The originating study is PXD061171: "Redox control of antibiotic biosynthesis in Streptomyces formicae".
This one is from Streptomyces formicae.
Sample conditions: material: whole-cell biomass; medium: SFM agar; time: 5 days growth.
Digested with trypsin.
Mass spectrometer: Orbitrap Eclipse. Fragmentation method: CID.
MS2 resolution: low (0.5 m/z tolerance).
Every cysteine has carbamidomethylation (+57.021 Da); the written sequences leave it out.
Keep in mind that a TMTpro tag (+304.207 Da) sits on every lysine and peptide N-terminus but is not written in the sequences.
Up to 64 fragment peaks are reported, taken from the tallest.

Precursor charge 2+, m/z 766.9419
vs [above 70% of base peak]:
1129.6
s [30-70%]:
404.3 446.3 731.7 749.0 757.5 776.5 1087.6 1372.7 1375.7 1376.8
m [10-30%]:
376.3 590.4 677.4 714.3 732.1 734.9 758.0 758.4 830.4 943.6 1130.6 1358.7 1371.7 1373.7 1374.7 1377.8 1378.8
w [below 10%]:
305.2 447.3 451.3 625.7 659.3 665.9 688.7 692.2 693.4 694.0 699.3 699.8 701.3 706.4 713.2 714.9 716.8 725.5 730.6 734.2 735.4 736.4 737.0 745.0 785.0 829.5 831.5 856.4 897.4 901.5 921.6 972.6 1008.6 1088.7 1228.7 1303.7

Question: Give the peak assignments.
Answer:
m/z 376.3: a1
m/z 404.3: b1
m/z 446.3: y4
m/z 447.3: y4 M+1
m/z 590.4: b2
m/z 659.3: b3-H2O
m/z 677.4: b3
m/z 757.5: y7
m/z 758.0: precursor-H2O++
m/z 776.5: b4
m/z 856.4: y8
m/z 943.6: y9
m/z 972.6: b6
m/z 1087.6: b7
m/z 1088.7: b7 M+1
m/z 1129.6: y10
m/z 1130.6: y10 M+1
m/z 1358.7: b10

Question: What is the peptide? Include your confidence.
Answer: VWSVPVDTAVR
How sure: 0.99

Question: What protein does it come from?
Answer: Nitrogen regulatory protein P-II (KY5_5768, A0A291QGZ7), residues 91 to 101.

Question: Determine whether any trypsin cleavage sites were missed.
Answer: Missed sites: 0.

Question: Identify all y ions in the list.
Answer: y4, y7, y8, y9 and y10.